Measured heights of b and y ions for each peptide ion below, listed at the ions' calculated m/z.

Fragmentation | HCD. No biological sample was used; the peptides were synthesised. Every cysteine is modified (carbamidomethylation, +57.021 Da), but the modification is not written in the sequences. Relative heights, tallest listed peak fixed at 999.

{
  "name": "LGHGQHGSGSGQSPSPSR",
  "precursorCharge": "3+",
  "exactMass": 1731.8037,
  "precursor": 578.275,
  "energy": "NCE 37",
  "mz_values": [1103.508, 1103.498, 975.439, 959.454, 902.433, 815.401, 630.321, 630.311, 552.257, 552.253, 543.289, 493.252, 488.223, 446.236, 416.196, 365.193, 359.204, 308.172, 272.148, 175.119],
  "intensity_values": [173, 173, 99, 123, 81, 141, 534, 534, 83, 83, 999, 99, 75, 212, 131, 56, 263, 64, 321, 68],
  "ann": ["y_12", "b_12", "b_11", "y_10", "y_9", "y_8", "y_6", "b_6", "y_12 2+", "b_12 2+", "y_5", "b_5", "b_11 2+", "y_4", "b_9 2+", "b_4", "y_3", "b_3", "y_5 2+", "y_1"]
}

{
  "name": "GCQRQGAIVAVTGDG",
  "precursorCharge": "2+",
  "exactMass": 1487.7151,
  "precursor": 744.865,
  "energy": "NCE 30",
  "mz_values": [1140.594, 1041.526, 970.489, 871.420, 758.336, 630.278, 621.325, 570.801, 521.267, 519.241, 485.748, 448.204, 436.214, 349.135, 248.088, 191.066],
  "intensity_values": [809, 805, 837, 750, 271, 84, 232, 187, 838, 166, 502, 236, 288, 999, 186, 323],
  "ann": ["b_11", "b_10", "b_9", "b_8", "b_7", "b_5", "b_12 2+", "b_11 2+", "b_10 2+", "y_6", "b_9 2+", "y_5", "b_8 2+", "y_4", "y_3", "y_2"]
}

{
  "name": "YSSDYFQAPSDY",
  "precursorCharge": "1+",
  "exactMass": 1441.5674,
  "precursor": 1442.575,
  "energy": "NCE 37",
  "mz_values": [763.293, 616.225, 552.230, 481.193, 453.162, 384.140, 338.135, 297.108, 251.103, 182.081],
  "intensity_values": [45, 112, 207, 816, 750, 183, 132, 263, 999, 218],
  "ann": ["b_6", "b_5", "y_5", "y_4", "b_4", "y_3", "b_3", "y_2", "b_2", "y_1"]
}

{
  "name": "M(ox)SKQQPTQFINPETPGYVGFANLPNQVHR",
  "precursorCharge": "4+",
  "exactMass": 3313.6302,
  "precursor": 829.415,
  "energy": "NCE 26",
  "mz_values": [1769.908, 1668.860, 1351.723, 1319.641, 1252.655, 1249.632, 1205.598, 1195.633, 1185.603, 1112.069, 1092.514, 1056.539, 1055.527, 1048.565, 1047.513, 998.505, 977.528, 949.979, 945.446, 899.458, 885.458, 863.485, 834.934, 817.387, 786.408, 750.401, 716.340, 704.020, 676.365, 666.006, 660.324, 626.831, 619.287, 603.303, 556.958, 546.761, 491.228, 473.227, 411.246, 409.197, 375.704, 363.170, 358.673, 312.178, 175.119],
  "intensity_values": [31, 78, 101, 157, 214, 32, 104, 69, 47, 90, 149, 389, 379, 133, 114, 999, 121, 69, 208, 30, 283, 110, 731, 84, 76, 541, 31, 59, 42, 210, 166, 31, 279, 115, 27, 591, 53, 266, 29, 43, 104, 36, 25, 90, 139],
  "ann": ["y_16", "y_15", "y_12", "b_11", "y_11", "y_22 2+", "b_10", "y_10", "y_21 2+", "y_20 2+", "b_9", "y_28 3+", "y_19 2+", "y_9", "b_28 3+", "y_18 2+", "y_8", "y_17 2+", "b_8", "y_24 3+", "y_16 2+", "y_7", "y_15 2+", "b_7", "y_14 2+", "y_6", "b_6", "y_19 3+", "y_12 2+", "y_18 3+", "b_11 2+", "y_11 2+", "b_5", "b_10 2+", "y_15 3+", "b_9 2+", "b_4", "b_8 2+", "y_3", "b_7 2+", "y_6 2+", "b_3", "b_6 2+", "y_2", "y_1"]
}

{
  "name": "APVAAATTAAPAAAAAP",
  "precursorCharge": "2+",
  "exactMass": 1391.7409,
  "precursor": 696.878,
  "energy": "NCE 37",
  "mz_values": [1064.573, 993.536, 825.446, 754.409, 481.277, 410.240, 339.203, 268.166, 187.108, 169.097, 116.071],
  "intensity_values": [106, 183, 999, 297, 168, 209, 224, 156, 302, 467, 558],
  "ann": ["b_13", "b_12", "b_10", "b_9", "b_6", "b_5", "b_4", "b_3", "y_2", "b_2", "y_1"]
}

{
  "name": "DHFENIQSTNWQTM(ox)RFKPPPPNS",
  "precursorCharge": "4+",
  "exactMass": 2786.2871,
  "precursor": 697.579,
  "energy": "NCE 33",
  "mz_values": [1016.489, 952.460, 908.944, 858.420, 801.398, 756.331, 708.359, 643.247, 608.304, 529.204, 511.251, 414.198, 400.162, 378.669, 322.127, 317.146, 253.093, 106.050],
  "intensity_values": [63, 240, 93, 145, 177, 336, 72, 999, 464, 218, 202, 296, 224, 67, 39, 101, 426, 137],
  "ann": ["y_17 2+", "y_16 2+", "y_15 2+", "y_14 2+", "y_13 2+", "b_6", "y_12 2+", "b_5", "y_6", "b_4", "y_5", "y_4", "b_3", "b_6 2+", "b_5 2+", "y_3", "b_2", "y_1"]
}

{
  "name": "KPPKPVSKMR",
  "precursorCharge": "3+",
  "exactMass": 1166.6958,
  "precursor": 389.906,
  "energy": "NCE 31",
  "mz_values": [942.555, 845.503, 717.408, 521.286, 520.308, 471.781, 359.207, 323.208, 306.159, 226.155, 175.119],
  "intensity_values": [81, 70, 703, 270, 999, 147, 261, 117, 68, 313, 211],
  "ann": ["y_8", "y_7", "y_6", "y_4", "y_9 2+", "y_8 2+", "y_6 2+", "b_3", "y_2", "b_2", "y_1"]
}